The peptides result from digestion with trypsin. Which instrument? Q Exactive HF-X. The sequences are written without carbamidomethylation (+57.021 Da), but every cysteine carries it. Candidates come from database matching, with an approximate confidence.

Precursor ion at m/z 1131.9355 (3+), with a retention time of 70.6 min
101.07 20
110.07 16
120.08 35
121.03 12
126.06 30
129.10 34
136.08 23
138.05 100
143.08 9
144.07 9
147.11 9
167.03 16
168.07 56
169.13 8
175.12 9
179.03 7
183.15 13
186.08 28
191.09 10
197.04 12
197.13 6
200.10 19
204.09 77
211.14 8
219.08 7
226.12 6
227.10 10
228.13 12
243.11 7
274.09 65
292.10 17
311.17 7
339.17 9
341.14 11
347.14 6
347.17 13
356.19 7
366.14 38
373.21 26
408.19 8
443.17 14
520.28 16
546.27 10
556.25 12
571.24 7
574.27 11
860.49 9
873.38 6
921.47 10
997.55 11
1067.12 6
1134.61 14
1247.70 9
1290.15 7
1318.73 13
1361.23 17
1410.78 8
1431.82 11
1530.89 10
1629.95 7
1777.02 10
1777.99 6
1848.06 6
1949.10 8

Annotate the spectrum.
* 147.11 = y1
* 373.21 = y3
* 520.28 = y4
* 860.49 = y8
* 997.55 = y9
* 1134.61 = y10
* 1247.70 = y11
* 1318.73 = y12
* 1431.82 = y13
* 1530.89 = y14
* 1629.95 = y15
* 1777.02 = y16
* 1848.06 = y17
* 1949.10 = y18
* 1067.12 = y20++
* 1361.23 = y26++
* 1410.78 = y27++
* 219.08 = b2
* 347.14 = b3
* 574.27 = b6
* 129.10 = y1-H2O
* 443.17 = b5-H2O
* 556.25 = b6-H2O
* 191.09 = a2
* 546.27 = a6
* 228.13 = int GGL
* 243.11 = int QGG
* 356.19 = int QGGL
* 101.07 = imm(Q)
* 110.07 = imm(H)
* 120.08 = imm(F)

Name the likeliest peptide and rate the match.
SMQGGLVGSDETVALTAFVVIALHHGLAVFPEK
Reliability: 99%

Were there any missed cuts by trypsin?
Count: 0.

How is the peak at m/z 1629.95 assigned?
m/z 1629.95: y15, the last 15 residues (VVIALHHGLAVFPEK), charge 1+.

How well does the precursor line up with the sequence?
Calculation gives m/z 1131.9340, hence an error of +1.3 ppm.

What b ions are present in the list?
b2, b3 and b6.